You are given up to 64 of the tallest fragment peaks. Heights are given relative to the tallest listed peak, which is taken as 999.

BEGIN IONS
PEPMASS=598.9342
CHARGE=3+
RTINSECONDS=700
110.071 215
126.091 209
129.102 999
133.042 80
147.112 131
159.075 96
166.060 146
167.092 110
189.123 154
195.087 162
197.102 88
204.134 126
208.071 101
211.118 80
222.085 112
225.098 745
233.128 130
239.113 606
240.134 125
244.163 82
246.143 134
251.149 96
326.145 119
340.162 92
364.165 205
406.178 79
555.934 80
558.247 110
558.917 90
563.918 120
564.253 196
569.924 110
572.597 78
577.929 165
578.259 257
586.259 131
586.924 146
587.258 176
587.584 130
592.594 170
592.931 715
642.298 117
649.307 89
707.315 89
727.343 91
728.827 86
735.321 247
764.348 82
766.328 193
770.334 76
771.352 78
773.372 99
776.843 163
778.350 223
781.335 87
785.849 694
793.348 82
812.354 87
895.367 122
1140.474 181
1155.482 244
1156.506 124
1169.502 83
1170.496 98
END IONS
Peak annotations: y1 +K 147.112 | y2 +G 204.134 | y3 +C[Carbamidomethyl] 364.165 | y6 +C[Carbamidomethyl]NK 766.328 | y7 +E 895.367 | y9 +PY 1155.482 | y9^2 578.259 | y10^2 +K 642.298 | y12^2 +GE 735.321 | y13^2 +T 785.849 | y14^3 +H 569.924 | b2 +SH 225.098 | b3 +T 326.145 | y1-H2O 129.102 | y13-H2O^2 776.843 | b12-H2O^2 707.315 | a2 197.102 | precursor-H2O^3 592.931 | Imm-H 110.071 | Imm-C(cam) 133.042
Match: SHTGEKPYEC[Carbamidomethyl]NKC[Carbamidomethyl]GK
Certainty: confident, 99%
Elemental formula: C73H115N23O26S2
Calculated monoisotopic mass: 1793.7825 Da
Share of listed intensity explained: 50%
Neutral mass: 1793.781 Da
Order not fixed by the main ion series: G4-E5, P7-Y8, C10-K12

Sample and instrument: Recorded for this sample: run type: standard. The spectra were recorded with HCD fragmentation. The peptides are synthetic standards.